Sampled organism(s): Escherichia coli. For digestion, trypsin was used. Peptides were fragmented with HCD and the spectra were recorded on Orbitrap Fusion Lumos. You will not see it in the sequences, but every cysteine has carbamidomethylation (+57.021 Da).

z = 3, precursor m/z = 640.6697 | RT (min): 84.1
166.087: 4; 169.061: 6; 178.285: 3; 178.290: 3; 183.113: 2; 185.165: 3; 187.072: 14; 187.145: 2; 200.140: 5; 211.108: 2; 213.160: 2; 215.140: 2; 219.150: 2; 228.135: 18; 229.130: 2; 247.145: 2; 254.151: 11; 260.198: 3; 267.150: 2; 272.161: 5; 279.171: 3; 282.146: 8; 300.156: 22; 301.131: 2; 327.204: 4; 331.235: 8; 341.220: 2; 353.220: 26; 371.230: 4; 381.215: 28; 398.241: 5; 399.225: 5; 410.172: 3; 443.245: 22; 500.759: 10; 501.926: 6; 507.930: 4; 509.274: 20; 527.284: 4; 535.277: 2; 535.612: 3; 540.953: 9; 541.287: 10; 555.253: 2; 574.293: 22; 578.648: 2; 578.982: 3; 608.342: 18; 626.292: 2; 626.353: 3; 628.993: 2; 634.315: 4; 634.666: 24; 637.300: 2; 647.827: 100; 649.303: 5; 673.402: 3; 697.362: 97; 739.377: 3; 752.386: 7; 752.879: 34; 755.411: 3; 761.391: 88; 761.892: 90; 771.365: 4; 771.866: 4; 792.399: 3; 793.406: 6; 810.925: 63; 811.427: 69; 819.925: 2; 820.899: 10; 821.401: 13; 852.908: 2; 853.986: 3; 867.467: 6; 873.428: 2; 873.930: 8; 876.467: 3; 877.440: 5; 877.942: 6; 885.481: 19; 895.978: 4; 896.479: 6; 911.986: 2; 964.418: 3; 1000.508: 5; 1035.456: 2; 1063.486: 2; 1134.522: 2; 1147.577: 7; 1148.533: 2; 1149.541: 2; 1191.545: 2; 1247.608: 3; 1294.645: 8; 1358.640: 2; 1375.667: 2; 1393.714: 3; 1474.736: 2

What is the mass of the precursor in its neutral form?
Take the m/z, subtract 1.00728, multiply what remains by 3, and you get 1918.987 Da.

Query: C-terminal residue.
The residue is lysine (K).

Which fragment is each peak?
| m/z | ion |
|---|---|
| 169.061 | b2-18 |
| 185.165 | int(IV-28) |
| 187.072 | b2 |
| 200.140 | int(VQ-28) |
| 213.160 | int(IV) |
| 219.150 | int(VF-28) |
| 228.135 | int(VQ) |
| 247.145 | int(VF) |
| 260.198 | y2 |
| 272.161 | a3 |
| 282.146 | b3-18 |
| 300.156 | b3 |
| 327.204 | int(VQV) |
| 331.235 | y3 |
| 341.220 | int(IVQ) |
| 371.230 | a4 |
| 381.215 | b4-18 |
| 398.241 | int(GIVQ) |
| 399.225 | b4 |
| 410.172 | int(FFD) |
| 443.245 | y8(2+) |
| 500.759 | y9(2+) |
| 509.274 | b5-18 |
| 527.284 | b5 |
| 540.953 | y14(3+) |
| 541.287 | y14(3+) iso1 |
| 555.253 | int(PDRAD) |
| 574.293 | y10(2+) |
| 578.648 | y15(3+) |
| 578.982 | y15(3+) iso1 |
| 608.342 | b6-18 |
| 626.292 | int(PDRADA) |
| 626.353 | b6 |
| 634.666 | precursor-18(3+) |
| 647.827 | y11(2+) |
| 673.402 | y6 |
| 697.362 | y12(2+) |
| 752.386 | y13-18(2+) |
| 752.879 | y13-17(2+) |
| 755.411 | b7-18 |
| 761.391 | y13(2+) |
| 761.892 | y13(2+) iso1 |
| 810.925 | y14(2+) |
| 811.427 | y14(2+) iso1 |
| 867.467 | y15(2+) |
| 885.481 | y8 |
| 895.978 | y16(2+) |
| 896.479 | y16(2+) iso1 |
| 1000.508 | y9 |
| 1147.577 | y10 |
| 1247.608 | b11 |
| 1294.645 | y11 |
| 1393.714 | y12 |
| 1474.736 | b13 |

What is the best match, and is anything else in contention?
  EGIVQVFFDPDRADALK, 99%